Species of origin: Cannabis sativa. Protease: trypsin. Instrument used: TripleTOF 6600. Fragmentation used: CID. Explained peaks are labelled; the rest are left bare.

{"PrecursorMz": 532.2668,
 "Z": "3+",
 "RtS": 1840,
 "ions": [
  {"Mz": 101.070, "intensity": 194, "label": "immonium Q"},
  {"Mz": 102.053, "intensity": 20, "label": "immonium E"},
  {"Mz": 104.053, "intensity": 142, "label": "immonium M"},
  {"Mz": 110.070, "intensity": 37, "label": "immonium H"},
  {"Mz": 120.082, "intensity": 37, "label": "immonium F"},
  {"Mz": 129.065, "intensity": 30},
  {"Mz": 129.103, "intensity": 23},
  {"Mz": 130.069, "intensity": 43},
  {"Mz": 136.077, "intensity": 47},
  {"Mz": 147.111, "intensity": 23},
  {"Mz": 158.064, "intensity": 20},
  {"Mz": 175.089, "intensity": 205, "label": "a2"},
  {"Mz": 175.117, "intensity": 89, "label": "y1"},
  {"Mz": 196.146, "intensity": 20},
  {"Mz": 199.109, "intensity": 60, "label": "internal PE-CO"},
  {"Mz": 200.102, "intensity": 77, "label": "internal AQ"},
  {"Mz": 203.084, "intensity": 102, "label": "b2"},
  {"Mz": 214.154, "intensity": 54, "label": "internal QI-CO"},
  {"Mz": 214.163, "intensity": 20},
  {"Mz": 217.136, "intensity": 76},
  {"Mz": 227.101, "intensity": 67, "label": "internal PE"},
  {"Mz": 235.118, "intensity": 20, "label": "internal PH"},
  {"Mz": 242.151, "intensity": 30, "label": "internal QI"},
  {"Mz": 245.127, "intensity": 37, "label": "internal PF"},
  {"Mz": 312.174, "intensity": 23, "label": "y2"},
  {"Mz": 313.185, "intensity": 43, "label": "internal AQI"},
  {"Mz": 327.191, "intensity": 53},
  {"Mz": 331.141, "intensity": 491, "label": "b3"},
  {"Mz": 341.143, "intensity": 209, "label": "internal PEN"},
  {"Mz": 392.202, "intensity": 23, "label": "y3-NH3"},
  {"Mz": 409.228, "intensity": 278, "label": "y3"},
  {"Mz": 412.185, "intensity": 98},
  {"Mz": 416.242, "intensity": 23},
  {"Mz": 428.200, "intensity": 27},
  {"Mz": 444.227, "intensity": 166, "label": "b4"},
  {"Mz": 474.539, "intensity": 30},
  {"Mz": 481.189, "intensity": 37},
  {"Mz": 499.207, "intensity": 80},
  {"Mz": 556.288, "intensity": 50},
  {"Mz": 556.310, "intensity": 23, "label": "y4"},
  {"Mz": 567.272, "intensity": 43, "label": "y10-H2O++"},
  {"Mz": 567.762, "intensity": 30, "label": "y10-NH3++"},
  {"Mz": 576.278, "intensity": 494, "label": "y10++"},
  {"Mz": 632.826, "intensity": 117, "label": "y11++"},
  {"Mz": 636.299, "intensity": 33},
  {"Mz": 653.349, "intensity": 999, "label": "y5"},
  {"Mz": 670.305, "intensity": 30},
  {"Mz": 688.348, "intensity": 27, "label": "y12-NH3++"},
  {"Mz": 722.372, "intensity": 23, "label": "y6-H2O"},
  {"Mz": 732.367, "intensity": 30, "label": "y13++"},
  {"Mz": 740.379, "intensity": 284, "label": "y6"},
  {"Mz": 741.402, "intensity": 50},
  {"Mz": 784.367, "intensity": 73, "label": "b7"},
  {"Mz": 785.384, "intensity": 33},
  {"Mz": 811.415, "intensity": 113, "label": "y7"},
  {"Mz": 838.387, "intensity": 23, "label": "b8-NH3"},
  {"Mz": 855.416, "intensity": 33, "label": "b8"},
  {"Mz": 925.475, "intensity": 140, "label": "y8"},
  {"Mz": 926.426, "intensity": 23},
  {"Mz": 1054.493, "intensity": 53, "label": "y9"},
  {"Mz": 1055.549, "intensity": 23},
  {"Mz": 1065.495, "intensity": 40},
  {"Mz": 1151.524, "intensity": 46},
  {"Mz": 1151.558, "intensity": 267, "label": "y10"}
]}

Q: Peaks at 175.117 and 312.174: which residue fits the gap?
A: Between the peaks lies a gap of 137.057, matching histidine (H), for which the residue mass is 137.059.

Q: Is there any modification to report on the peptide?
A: Modifications to report: none.

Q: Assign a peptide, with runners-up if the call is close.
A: MAQIPENASPFPHR
Certainty: secure, 99%
Also possible: none close

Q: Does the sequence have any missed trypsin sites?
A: Zero.

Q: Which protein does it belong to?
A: FAD-binding PCMH-type domain-containing protein (G4B88_028767, A0A7J6G992), residues 421 to 434.

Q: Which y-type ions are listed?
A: y1, y2, y3, y4, y5, y6, y7, y8, y9, y10, y11 and y13.

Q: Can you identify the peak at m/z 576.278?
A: At m/z 576.278: y10++, corresponding to the last 10 residues (PENASPFPHR), charge 2+.